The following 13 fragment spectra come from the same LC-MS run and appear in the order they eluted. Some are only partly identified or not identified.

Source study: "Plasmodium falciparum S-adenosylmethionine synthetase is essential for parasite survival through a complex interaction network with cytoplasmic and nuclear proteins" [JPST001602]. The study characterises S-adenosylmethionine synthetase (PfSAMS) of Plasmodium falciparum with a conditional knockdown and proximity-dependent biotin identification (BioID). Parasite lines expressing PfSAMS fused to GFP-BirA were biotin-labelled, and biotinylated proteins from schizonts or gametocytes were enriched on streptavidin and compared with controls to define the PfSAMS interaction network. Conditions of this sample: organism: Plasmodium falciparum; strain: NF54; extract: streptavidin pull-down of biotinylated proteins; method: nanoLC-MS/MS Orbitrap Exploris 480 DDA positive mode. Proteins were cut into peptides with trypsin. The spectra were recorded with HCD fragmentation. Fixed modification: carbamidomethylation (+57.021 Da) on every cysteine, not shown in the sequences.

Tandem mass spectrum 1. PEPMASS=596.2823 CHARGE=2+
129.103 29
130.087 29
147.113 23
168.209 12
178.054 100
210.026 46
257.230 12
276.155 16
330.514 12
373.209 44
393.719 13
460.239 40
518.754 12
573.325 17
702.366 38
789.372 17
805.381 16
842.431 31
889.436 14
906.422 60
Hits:
- GDLGM[Oxidation]EISPEK (99%)
Modifications: oxidation on M5
Matched intensity: 56%
Cleavages seen: 7 of 10
Peak labels: 129.103 [y1-H2O], 130.087 [y1-NH3], 147.113 [y1], 276.155 [y2], 373.209 [y3], 460.239 [y4], 573.325 [y5], 702.366 [y6], 842.431 [y8-CH4SO], 906.422 [y8]

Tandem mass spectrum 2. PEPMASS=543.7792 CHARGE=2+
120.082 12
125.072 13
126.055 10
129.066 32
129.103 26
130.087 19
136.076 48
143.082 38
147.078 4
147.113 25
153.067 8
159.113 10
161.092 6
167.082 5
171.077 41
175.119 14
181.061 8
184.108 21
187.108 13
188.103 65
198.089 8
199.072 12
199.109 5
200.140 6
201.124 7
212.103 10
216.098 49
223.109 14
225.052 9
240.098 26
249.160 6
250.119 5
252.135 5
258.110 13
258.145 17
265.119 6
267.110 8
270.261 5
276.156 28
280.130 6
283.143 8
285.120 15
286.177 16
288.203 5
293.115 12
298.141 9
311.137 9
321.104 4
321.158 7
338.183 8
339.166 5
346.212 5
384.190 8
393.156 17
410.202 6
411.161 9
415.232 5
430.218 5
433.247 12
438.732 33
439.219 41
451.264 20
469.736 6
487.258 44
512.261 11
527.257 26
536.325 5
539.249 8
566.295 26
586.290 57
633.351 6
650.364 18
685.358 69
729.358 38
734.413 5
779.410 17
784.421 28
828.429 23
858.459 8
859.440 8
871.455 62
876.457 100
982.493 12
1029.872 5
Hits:
- NTSVVFYEK (99%)
Modifications: none
Matched intensity: 42%
Cleavages seen: 7 of 8
Peak labels: 120.082 [immonium F], 129.103 [y1-H2O], 130.087 [y1-NH3], 136.076 [immonium Y], 147.113 [y1], 188.103 [a2], 198.089 [b2-H2O], 199.072 [b2-NH3], 216.098 [b2], 258.145 [y2-H2O], 276.156 [y2], 285.120 [b3-H2O], 286.177 [int(SVV)], 346.212 [int(VVF)], 384.190 [b4-H2O], 433.247 [int(SVVF)], 439.219 [y3], 539.249 [int(VFYE)], 586.290 [y4], 685.358 [y5], 784.421 [y6], 871.455 [y7]

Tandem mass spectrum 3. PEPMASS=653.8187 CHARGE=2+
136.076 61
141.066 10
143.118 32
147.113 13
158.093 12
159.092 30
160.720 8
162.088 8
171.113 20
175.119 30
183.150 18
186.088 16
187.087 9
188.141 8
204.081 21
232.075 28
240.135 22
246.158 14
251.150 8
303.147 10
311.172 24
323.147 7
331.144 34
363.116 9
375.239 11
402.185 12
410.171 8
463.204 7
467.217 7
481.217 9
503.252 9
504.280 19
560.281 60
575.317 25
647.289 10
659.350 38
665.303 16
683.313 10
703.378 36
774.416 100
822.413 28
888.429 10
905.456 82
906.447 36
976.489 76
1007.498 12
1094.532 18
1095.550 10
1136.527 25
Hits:
- GLCAMAQAESLR (99%)
Modifications: only the fixed ones
Matched intensity: 53%
Cleavages seen: 9 of 11
Peak labels: 143.118 [a2], 158.093 [y1-NH3], 171.113 [b2], 175.119 [y1], 204.081 [int(CA-CO)], 232.075 [int(CA)], 303.147 [a3], 331.144 [b3], 363.116 [int(CAM)], 375.239 [y3], 402.185 [b4], 504.280 [y4], 575.317 [y5], 703.378 [y6], 774.416 [y7], 888.429 [y8-NH3], 905.456 [y8], 976.489 [y9], 1136.527 [y10]

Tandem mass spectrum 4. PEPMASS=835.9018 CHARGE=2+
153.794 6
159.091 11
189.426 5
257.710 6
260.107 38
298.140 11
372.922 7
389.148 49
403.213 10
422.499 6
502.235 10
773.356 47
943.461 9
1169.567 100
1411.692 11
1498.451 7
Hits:
- MQELPEAVPTGDMPR (90%)
Modifications: none
Matched intensity: 86%
Cleavages seen: 6 of 14
Peak labels: 260.107 [b2], 298.140 [int(PEA)], 389.148 [b3], 403.213 [y3], 502.235 [b4], 773.356 [y7], 943.461 [y9], 1169.567 [y11], 1411.692 [y13]

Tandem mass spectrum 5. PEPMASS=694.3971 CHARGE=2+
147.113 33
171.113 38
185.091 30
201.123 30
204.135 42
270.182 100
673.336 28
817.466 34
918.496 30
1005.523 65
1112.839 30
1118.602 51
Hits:
- GIVISTGLDTQVGK (90%)
Modifications: none
Matched intensity: 76%
Cleavages seen: 6 of 13
Peak labels: 147.113 [y1], 171.113 [b2], 201.123 [int(IS)], 204.135 [y2], 270.182 [b3], 918.496 [y9], 1005.523 [y10], 1118.602 [y11]

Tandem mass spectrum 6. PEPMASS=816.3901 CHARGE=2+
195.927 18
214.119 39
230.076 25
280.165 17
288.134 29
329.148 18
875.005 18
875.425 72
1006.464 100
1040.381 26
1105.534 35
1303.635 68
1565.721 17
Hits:
- VNDPTVMGWNEEIK (90%)
Modifications: none
Matched intensity: 74%
Cleavages seen: 5 of 13
Peak labels: 214.119 [b2], 230.076 [int(ND)], 329.148 [b3], 875.425 [y7], 1006.464 [y8], 1105.534 [y9], 1303.635 [y11]

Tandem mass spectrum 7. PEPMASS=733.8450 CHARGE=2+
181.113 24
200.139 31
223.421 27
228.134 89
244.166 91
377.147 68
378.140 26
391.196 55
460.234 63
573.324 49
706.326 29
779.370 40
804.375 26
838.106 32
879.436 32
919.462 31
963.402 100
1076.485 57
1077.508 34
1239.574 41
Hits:
- INYLCDDIPMGR (90%)
Modifications: only the fixed ones
Matched intensity: 47%
Cleavages seen: 5 of 11
Peak labels: 200.139 [a2], 228.134 [b2], 391.196 [b3], 460.234 [y4], 573.324 [y5], 963.402 [y8], 1076.485 [y9]

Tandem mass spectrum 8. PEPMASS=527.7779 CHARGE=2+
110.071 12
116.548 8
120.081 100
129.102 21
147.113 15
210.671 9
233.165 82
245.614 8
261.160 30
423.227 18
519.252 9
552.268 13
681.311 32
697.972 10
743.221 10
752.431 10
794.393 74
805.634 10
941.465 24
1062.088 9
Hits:
- LFIEEFEK (99%)
Modifications: none
Matched intensity: 81%
Cleavages seen: 6 of 7
Peak labels: 120.081 [immonium F], 129.102 [y1-H2O], 147.113 [y1], 233.165 [a2], 261.160 [b2], 423.227 [y3], 552.268 [y4], 681.311 [y5], 794.393 [y6], 941.465 [y7]

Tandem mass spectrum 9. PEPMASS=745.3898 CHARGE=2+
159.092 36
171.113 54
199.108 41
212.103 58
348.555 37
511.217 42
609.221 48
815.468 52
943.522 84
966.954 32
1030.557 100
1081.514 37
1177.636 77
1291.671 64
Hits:
- TPNFSGAEIEGLVR (90%)
Modifications: none
Matched intensity: 70%
Cleavages seen: 5 of 13
Peak labels: 171.113 [a2], 199.108 [b2], 212.103 [int(PN)], 815.468 [y7], 943.522 [y9], 1030.557 [y10], 1177.636 [y11], 1291.671 [y12]

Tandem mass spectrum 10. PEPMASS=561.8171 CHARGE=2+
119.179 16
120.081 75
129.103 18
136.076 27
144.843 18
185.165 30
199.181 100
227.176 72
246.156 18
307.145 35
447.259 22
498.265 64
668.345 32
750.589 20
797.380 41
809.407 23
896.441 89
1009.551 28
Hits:
- ILVETFLCK (99%)
Modifications: only the fixed ones
Matched intensity: 67%
Cleavages seen: 5 of 8
Peak labels: 120.081 [immonium F], 129.103 [y1-H2O], 199.181 [a2], 227.176 [b2], 307.145 [y2], 668.345 [y5], 797.380 [y6], 896.441 [y7], 1009.551 [y8]

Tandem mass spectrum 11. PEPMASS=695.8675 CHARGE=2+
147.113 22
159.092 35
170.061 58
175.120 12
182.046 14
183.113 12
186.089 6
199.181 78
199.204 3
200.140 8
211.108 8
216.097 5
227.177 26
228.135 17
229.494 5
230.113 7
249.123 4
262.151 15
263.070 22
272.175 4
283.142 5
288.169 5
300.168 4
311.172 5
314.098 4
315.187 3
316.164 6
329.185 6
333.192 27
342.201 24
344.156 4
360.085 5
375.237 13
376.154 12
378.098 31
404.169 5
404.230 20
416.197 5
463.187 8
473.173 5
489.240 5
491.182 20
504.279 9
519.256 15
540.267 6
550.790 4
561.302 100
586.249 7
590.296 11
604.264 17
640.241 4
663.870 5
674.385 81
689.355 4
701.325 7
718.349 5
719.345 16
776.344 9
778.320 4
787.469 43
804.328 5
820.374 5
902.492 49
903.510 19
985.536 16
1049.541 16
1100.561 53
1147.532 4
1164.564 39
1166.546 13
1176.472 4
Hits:
- LLDM[Oxidation]DLLGEISR (99%)
Modifications: oxidation on M4
Matched intensity: 62%
Cleavages seen: 10 of 11
Peak labels: 175.120 [y1], 199.181 [a2], 227.177 [b2], 262.151 [y2], 263.070 [int(DM[Oxidation])], 329.185 [y6-NH3++], 342.201 [b3], 375.237 [y3], 376.154 [int(LDM[Oxidation])], 378.098 [int(DM[Oxidation]D)], 489.240 [b4], 491.182 [int(LDM[Oxidation]D)], 504.279 [y4], 540.267 [b5-CH4SO], 561.302 [y5], 586.249 [b5-H2O], 604.264 [b5], 663.870 [p-CH4SO++], 674.385 [y6], 787.469 [y7], 902.492 [y8], 985.536 [y9-CH4SO], 1049.541 [y9], 1100.561 [y10-CH4SO], 1147.532 [y10-NH3], 1164.564 [y10]

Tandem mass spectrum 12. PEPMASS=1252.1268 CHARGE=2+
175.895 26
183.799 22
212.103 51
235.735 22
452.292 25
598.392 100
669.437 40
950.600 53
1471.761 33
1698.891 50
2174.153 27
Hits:
- SYDDPNINLDEYNPLAAPIQIK (60%)
- something else (40%)
Peak labels: 212.103 [int(PN)], 598.392 [y5], 669.437 [y6], 950.600 [y9], 1471.761 [y13], 1698.891 [y15]

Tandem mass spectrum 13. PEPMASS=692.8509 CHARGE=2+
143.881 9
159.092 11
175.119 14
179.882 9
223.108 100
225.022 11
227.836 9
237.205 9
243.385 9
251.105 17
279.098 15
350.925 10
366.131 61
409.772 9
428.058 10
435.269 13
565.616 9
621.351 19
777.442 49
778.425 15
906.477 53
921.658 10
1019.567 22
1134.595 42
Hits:
- SYDIEGVWLFR (99%)
Modifications: none
Matched intensity: 78%
Cleavages seen: 7 of 10
Peak labels: 159.092 [immonium W], 175.119 [y1], 223.108 [a2], 251.105 [b2], 279.098 [int(YD)], 366.131 [b3], 435.269 [y3], 621.351 [y4], 777.442 [y6], 906.477 [y7], 1019.567 [y8], 1134.595 [y9]